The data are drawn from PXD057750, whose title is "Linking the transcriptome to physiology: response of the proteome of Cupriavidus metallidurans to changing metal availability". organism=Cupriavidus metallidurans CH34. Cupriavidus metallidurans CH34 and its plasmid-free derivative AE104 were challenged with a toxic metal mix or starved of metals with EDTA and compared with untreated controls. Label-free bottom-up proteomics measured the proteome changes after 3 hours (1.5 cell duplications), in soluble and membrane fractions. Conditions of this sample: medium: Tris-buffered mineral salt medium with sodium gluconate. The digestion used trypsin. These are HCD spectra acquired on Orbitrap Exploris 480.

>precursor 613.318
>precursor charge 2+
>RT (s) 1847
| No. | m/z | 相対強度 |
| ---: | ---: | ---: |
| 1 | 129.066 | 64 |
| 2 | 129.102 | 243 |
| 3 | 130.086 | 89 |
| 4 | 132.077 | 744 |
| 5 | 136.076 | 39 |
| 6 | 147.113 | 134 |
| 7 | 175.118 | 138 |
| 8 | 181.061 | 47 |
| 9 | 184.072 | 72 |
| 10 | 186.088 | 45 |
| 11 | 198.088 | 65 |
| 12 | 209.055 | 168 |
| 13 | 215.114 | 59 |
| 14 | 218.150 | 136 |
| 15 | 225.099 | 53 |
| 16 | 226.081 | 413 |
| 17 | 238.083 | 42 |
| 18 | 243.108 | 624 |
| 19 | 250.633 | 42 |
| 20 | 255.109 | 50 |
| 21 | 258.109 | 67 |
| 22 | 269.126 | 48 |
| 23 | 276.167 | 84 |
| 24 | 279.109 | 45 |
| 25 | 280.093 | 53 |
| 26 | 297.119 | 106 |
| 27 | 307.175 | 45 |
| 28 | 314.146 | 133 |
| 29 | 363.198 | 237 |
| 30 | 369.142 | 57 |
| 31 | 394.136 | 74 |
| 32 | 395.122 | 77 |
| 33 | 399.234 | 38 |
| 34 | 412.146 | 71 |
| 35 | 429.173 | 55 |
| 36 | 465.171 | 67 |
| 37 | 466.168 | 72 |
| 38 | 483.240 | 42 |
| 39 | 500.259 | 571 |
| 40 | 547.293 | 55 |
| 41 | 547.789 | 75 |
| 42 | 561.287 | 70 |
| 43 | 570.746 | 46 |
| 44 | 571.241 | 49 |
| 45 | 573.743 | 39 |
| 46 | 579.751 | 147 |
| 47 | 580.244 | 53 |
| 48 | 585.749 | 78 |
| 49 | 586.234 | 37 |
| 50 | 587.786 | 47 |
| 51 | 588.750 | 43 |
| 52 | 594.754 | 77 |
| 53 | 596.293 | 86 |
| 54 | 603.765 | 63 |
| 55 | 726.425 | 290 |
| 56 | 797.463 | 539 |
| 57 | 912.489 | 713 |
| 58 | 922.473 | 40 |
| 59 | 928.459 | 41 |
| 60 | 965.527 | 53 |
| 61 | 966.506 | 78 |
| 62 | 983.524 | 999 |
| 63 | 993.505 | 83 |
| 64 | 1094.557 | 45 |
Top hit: NQADALIHSTR
Reliability: near certain, 99%
PTMs: none
Elemental formula: C50H84N18O18
Monoisotopic mass: 1224.6211 Da
Intensity explained: 61%
Bonds covered: 9 of 10
Protein match: Chaperone protein DnaK (dnaK, O33522)
Location: 538-548
Protein's organism: Cupriavidus metallidurans
Neutral mass: 1224.621 Da
Order not shown by the fragments: N1-Q2
Peaks accounted for:
- y1 +R, 175.118
- y2 +T, 276.167
- y3 +S, 363.198
- y4 +H, 500.259
- y5^2+ +I, 307.175
- y6 +L, 726.425
- y7 +A, 797.463
- y7^2+, 399.234
- y8 +D, 912.489
- y9 +A, 983.524
- b2 +NQ, 243.108
- b3 +A, 314.146
- b4 +D, 429.173
- y9-NH3, 966.506
- y10-NH3, 1094.557
- y10-H2O^2+, 547.293
- y10-NH3^2+, 547.789
- b2-H2O, 225.099
- b2-NH3, 226.081
- b3-NH3, 297.119
- b4-NH3, 412.146
- a2, 215.114
- int. ADA, 258.109